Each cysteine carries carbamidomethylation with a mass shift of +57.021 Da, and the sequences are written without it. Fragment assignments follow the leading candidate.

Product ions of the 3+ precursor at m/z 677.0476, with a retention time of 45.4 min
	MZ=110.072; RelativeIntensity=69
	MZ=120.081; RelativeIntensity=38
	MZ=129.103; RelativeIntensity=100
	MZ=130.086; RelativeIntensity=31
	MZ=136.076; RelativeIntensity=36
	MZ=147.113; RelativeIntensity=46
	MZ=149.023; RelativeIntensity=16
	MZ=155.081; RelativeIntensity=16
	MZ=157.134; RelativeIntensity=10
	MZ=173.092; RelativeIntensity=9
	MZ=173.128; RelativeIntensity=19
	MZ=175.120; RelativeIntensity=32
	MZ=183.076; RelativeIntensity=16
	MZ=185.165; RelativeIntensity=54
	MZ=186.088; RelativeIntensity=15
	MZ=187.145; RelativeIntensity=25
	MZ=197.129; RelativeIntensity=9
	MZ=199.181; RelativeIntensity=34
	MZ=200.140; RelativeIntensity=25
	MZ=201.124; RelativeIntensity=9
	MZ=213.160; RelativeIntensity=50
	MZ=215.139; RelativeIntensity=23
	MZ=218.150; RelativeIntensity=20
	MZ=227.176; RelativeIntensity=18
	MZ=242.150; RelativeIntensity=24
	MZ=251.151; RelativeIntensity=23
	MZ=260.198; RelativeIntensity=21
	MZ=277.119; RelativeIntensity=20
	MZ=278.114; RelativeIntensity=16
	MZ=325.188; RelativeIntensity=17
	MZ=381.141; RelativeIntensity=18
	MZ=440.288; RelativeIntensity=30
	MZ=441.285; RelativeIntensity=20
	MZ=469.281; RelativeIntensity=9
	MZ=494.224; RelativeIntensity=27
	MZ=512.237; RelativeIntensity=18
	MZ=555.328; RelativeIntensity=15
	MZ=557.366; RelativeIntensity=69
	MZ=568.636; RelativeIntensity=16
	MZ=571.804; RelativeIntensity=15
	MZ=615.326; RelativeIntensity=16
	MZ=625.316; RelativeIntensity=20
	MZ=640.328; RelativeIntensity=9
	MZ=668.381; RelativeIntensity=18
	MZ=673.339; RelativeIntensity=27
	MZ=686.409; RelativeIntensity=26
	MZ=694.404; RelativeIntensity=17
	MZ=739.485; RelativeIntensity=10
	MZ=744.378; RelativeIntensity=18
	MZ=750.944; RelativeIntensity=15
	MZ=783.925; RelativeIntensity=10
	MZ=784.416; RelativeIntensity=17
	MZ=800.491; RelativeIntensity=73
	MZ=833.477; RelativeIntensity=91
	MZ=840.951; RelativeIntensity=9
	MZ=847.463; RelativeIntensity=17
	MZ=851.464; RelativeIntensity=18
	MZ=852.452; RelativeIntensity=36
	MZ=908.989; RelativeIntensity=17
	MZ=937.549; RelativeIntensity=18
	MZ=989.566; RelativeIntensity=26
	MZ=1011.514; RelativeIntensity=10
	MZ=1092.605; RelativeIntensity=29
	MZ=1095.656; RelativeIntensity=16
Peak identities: y1 147.11, y2 218.15, y8 800.49, y9 937.55, y9++ 469.28, y14++ 783.93, y15++ 852.45, y15+++ 568.64, y16++ 908.99, b2 213.16, b9 1092.61, b10++ 615.33, y1-H2O 129.10, y1-NH3 130.09, y2-H2O 200.14, y2-NH3 201.12, y7-NH3 686.41, b14-H2O++ 784.42, b15-H2O++ 840.95, a2 185.17, imm H 110.07
Peptide: VLLHEMQIQHPTASLIAK
Estimated probability: 90%
Not ruled out: none close
Mods: none; Formula: C91H153N25O25S; Monoisotopic mass: 2028.1190 Da; Error: +1.0 ppm; Cleavages seen: 7 of 17; Protein: T-complex protein 1 subunit zeta (CCT6A, P40227); Location: 62-79; Neutral mass: 2028.121 Da

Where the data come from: Biological source: Homo sapiens. Fragmented using HCD.